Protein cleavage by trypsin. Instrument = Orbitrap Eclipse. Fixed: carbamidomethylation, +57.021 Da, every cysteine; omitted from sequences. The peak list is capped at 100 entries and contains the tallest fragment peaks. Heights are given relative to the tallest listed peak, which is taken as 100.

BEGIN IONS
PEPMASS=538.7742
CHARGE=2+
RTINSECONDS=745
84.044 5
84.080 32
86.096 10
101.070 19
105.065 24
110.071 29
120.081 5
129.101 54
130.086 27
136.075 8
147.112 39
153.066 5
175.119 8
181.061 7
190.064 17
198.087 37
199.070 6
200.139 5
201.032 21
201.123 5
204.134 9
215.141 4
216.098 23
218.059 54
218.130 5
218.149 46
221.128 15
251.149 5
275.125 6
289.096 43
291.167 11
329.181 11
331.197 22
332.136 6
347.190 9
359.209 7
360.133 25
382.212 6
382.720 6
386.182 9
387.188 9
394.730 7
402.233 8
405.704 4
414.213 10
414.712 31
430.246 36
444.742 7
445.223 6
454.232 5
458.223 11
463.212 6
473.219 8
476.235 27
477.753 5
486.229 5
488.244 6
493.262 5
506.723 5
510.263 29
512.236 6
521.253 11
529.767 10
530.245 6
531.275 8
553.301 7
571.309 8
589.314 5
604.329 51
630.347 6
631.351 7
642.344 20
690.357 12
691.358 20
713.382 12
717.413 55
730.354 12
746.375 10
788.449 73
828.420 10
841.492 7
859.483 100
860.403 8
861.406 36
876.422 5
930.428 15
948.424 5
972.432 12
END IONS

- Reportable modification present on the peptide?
  Modifications to report: none.

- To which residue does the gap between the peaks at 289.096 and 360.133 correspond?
  Difference 71.037, in line with alanine (A) (residue mass 71.037).

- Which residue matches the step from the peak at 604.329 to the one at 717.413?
  Observed 113.084, residue mass 113.084, matched to leucine or isoleucine (L/I).

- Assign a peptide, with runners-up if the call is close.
  GCAALKEEAK
Assignment confidence: near certain
Competing matches: nothing close

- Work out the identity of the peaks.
  y8 at 859.483 | y7 at 788.449 | y6 at 717.413 | y1-H2O at 129.101 | b2 at 218.059 | y5 at 604.329 | y2 at 218.149 | b3 at 289.096 | y1 at 147.112 | y8 2+ at 430.246 | immonium K-NH3 at 84.080 | y9 2+ at 510.263 | y4 at 476.235 | y1-NH3 at 130.086 | b4 at 360.133 | a2 at 190.064 | b9 at 930.428 | b7 at 730.354 | y4-H2O at 458.223 | y3-H2O at 329.181 | precursor-H2O 2+ at 529.767 | immonium L/I at 86.096 | internal-KEE at 387.188 | y3 at 347.190 | b5 at 473.219 | y7 2+ at 394.730 | y6 2+ at 359.209 | a4 at 332.136 | a5 at 445.223 | y2-NH3 at 201.123 | immonium E-H2O at 84.044 | y2-H2O at 200.139

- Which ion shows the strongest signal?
  That's y8 at m/z 859.483, in other words the last 8 residues (AALKEEAK), charge 1+.

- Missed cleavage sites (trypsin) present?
  1 in total, after K6.